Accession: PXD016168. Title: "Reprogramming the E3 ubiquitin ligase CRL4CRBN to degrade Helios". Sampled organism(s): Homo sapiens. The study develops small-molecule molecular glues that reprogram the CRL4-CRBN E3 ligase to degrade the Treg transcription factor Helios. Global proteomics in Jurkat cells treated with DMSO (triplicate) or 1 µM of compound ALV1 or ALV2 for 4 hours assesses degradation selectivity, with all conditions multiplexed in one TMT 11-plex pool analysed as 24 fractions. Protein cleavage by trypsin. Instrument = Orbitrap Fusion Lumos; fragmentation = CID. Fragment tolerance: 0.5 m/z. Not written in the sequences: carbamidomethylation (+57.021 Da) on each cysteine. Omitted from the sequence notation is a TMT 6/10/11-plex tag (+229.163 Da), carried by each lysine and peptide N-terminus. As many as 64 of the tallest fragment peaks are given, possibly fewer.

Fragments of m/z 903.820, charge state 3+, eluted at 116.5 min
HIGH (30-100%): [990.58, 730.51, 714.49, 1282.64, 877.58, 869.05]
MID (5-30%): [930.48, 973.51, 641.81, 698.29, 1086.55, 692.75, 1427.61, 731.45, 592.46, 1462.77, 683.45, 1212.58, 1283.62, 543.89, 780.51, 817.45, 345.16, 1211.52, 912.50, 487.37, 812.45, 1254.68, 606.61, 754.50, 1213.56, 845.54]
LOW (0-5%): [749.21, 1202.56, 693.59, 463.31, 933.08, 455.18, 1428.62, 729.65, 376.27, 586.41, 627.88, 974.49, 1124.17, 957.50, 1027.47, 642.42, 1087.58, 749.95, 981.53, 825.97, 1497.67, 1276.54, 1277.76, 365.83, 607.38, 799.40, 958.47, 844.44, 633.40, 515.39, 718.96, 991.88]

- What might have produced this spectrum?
  RESELELPVPGAGGDGADPGLSK
Est. probability: 0.99

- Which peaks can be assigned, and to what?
  - y5, 730.51
- y14(2+), 714.49
- b9, 1282.64
- y17(2+) or b15(2+), 869.05
- y8 or b6, 973.51
- b9(2+), 641.81
- b7, 1086.55
- y14, 1427.61
- b8(2+), 592.46
- b9 isotope, 1283.62
- b7(2+), 543.89
- y16(2+), 812.45
- a9, 1254.68
- b12(2+), 754.50
- y6, 845.54
- y11, 1202.56
- y2, 463.31
- b17(2+), 933.08
- y14 isotope, 1428.62
- y1, 376.27
- b21(2+), 1124.17
- b7 isotope, 1087.58
- y5(2+), 365.83
- b5, 844.44
- y4, 633.40
- b2, 515.39
- b11(2+), 718.96